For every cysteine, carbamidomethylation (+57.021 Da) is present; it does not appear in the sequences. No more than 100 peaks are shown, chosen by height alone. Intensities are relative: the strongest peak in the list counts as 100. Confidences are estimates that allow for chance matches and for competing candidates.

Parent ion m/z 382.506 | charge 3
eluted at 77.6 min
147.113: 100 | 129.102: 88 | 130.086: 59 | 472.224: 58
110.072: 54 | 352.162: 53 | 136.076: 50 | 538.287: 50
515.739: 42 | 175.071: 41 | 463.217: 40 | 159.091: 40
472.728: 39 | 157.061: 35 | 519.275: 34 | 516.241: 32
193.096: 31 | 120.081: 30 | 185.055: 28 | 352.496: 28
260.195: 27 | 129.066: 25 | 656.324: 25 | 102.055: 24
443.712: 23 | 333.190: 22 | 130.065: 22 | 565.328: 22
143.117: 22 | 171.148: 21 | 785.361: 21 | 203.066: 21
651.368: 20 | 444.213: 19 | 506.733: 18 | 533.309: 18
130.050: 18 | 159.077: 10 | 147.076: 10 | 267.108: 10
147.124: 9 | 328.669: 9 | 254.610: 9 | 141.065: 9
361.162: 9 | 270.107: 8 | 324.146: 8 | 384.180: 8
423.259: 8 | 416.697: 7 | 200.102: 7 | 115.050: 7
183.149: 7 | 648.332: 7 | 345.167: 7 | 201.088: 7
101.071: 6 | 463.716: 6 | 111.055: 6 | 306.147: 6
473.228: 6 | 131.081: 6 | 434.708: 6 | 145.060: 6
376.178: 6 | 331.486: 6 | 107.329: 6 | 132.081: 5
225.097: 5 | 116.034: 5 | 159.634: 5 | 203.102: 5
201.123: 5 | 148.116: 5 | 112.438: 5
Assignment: N[Deamidated]SGTEHWWK, near certain, 99%
Modified residues: deamidation on N1
Molecular formula: C52H68N14O16
Intensity explained: 59%
Backbone bonds with an ion: 8 of 8
Species: Homo sapiens
Observed mass: 1144.496 Da
Order not shown by the fragments: none
Ions assigned: 102.055 (imm(E)), 110.072 (imm(H)), 129.102 (y1-H2O+), 130.086 (y1-NH3+), 131.081 (GT-CO internal), 141.065 (GT-H2O internal), 145.060 (SG internal), 147.113 (y1+), 148.116 (y1+ 13C), 159.077 (GT internal), 159.091 (imm(W)), 175.071 (a2+), 185.055 (b2-H2O+), 203.066 (b2+), 267.108 (EH internal), 324.146 (HW internal), 328.669 (y4++), 333.190 (y2+), 384.180 (y5-H2O++), 434.708 (y6-H2O++), 443.712 (y6++), 444.213 (y6++ 13C), 463.217 (y7-H2O++), 463.716 (y7-H2O++ 13C), 472.224 (y7++), 472.728 (y7++ 13C), 473.228 (y7++ 13C2), 506.733 (y8-H2O++), 515.739 (y8++), 516.241 (y8++ 13C), 519.275 (y3+), 656.324 (y4+), 785.361 (y5+)

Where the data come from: Taxonomy: Homo sapiens. Sample conditions: material: colorectal tissue, microdissected cells (FFPE); clinical group: adenoma. Proteolysis: trypsin. The data were collected using HCD fragmentation.